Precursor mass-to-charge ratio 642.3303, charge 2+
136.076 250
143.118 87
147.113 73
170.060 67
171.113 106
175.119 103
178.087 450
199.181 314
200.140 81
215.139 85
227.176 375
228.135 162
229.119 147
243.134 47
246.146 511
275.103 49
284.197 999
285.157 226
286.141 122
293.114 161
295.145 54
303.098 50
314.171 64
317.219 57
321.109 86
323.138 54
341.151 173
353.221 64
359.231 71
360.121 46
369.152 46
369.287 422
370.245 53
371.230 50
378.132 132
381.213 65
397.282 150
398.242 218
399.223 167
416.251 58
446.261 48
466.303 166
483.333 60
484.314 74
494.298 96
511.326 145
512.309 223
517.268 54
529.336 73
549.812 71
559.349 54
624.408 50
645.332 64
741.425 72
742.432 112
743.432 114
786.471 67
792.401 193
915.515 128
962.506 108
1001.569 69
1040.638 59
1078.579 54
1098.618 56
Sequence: [+42.0106]-YYENILEAVK (prob. 0.70); alternatively something else (prob. 0.30)
Observed mass: 1282.646 Da
Interpreted peaks:
  147.113 y1
  317.219 y3
  446.261 y4
  559.349 y5
  786.471 y7
  915.515 y8
  1078.579 y9
  178.087 a1
  341.151 a2
  136.076 imm Y

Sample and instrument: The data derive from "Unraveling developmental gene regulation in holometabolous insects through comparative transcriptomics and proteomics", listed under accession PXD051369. Sampled organism(s): Bombyx mori. The sample: material: whole animal; time: pupa, day 3 post-pupation; stage: pupa. Proteins were cut into peptides with trypsin. Instrument: Orbitrap Exploris 480, HCD.